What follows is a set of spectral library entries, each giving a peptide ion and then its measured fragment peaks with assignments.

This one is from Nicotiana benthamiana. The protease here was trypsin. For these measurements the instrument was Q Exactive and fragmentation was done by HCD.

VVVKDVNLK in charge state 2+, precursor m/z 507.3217
158.0919	87	?
169.1332	161	?
171.0760	58	?
171.1491	987	a_2
173.0922	80	?
175.1189	566	?
181.0604	61	?
187.1072	59	?
197.1292	71	?
199.1439	680	b_2
216.0972	107	?
223.1065	82	?
228.1704	95	internal VK
244.1647	58	?
260.1960	77	y_2
321.7045	68	?
329.1452	74	internal DVN
338.1188	66	?
338.1812	84	?
344.1643	60	?
358.7181	128	y_6++
373.6901	264	?
374.2391	134	y_3
396.2004	70	?
400.7348	86	?
408.2523	287	y_7++
417.2088	61	?
418.9952	105	?
420.9926	296	?
457.7875	214	y_8++
468.7163	84	?
473.3086	176	y_4
477.7273	358	?
483.7350	82	?
486.2361	61	?
489.7339	102	?
490.2352	166	?
492.2457	454	?
498.2448	404	?
498.7407	629	?
524.2591	147	?
541.3333	77	b_5
553.2960	62	?
556.3103	60	?
570.3257	109	y_5-H2O
588.3357	476	y_5
604.3417	298	?
640.4022	62	b_6
663.3331	65	?
669.3981	106	?
676.3175	90	?
716.4298	684	y_6
729.3431	79	?
746.3759	72	?
754.4467	82	b_7
797.4872	65	y_7-H2O
798.4803	95	?
800.4622	656	?
811.3860	125	?
815.5013	999	y_7
833.4069	223	?
839.3766	134	?
857.3926	132	?
914.5721	131	y_8
Reliability: 0.99